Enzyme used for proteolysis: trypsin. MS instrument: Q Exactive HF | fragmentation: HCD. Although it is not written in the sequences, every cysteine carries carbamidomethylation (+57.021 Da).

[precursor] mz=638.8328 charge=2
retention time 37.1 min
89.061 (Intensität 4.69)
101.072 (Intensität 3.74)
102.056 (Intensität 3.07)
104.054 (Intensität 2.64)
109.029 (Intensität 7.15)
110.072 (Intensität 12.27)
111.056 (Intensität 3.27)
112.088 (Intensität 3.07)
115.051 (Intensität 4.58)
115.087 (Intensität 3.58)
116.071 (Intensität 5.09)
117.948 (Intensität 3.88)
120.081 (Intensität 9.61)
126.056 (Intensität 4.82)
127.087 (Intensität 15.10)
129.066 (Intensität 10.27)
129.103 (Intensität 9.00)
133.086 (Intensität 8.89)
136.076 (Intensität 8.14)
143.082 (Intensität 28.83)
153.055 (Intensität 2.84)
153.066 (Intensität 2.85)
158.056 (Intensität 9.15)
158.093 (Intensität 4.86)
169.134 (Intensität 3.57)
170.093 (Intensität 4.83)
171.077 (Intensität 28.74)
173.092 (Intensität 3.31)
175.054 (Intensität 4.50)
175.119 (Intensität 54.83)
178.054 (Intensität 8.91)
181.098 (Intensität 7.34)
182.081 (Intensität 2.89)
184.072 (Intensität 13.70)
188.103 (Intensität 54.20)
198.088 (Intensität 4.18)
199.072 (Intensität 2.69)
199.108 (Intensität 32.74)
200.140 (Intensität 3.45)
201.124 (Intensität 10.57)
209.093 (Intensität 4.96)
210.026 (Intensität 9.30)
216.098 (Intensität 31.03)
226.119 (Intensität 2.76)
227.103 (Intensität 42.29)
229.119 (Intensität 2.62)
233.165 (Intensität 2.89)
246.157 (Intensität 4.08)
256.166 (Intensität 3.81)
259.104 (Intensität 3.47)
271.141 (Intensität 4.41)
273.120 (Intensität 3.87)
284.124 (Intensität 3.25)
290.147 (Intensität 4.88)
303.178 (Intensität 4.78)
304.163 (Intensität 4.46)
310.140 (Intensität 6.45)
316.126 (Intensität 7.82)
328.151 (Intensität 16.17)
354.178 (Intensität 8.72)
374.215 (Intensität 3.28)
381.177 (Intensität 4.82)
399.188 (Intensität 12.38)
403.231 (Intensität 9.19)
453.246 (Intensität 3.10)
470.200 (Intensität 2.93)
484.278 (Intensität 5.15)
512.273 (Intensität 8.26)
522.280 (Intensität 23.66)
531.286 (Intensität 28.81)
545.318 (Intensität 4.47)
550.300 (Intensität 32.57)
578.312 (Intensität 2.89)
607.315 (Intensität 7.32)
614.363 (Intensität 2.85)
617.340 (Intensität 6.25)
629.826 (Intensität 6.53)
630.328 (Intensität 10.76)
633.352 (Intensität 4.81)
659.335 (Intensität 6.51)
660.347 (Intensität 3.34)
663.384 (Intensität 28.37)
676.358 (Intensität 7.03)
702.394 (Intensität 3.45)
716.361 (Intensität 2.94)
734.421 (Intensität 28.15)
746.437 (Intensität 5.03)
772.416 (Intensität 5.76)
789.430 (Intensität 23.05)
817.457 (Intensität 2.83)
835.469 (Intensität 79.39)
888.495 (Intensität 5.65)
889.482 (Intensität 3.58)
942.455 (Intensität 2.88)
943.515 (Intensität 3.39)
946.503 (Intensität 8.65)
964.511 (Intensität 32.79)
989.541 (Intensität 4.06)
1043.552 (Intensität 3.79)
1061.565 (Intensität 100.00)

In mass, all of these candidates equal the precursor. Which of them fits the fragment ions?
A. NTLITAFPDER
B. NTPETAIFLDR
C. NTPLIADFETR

B

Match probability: 99%
Fragment assignments:
| m/z | ion |
|---|---|
| 1061.565 | y9 |
| 835.469 | y7 |
| 175.119 | y1 |
| 188.103 | a2 |
| 227.103 | internal-PE |
| 964.511 | y8 |
| 199.108 | internal-TP |
| 550.300 | y4 |
| 216.098 | b2 |
| 531.286 | y9 2+ |
| 663.384 | y5 |
| 734.421 | y6 |
| 522.280 | y9-H2O 2+ |
| 328.151 | internal-TPE |
| 399.188 | internal-PETA |
| 201.124 | internal-LD-CO |
| 120.081 | imm. F |
| 403.231 | y3 |
| 946.503 | y8-H2O |
| 512.273 | internal-PETAI |
| 181.098 | internal-TP-H2O |
| 629.826 | p-H2O 2+ |
| 310.140 | internal-TPE-H2O |
| 209.093 | internal-PE-H2O |
| 290.147 | y2 |
| 158.093 | y1-NH3 |
| 198.088 | b2-H2O |
| 273.120 | y2-NH3 |
| 1043.552 | y9-H2O |
| 173.092 | internal-TA |
| 102.056 | imm. E |
| 112.088 | imm. R-NH3 |
| 817.457 | y7-H2O |
| 199.072 | b2-NH3 |
| 229.119 | internal-LD |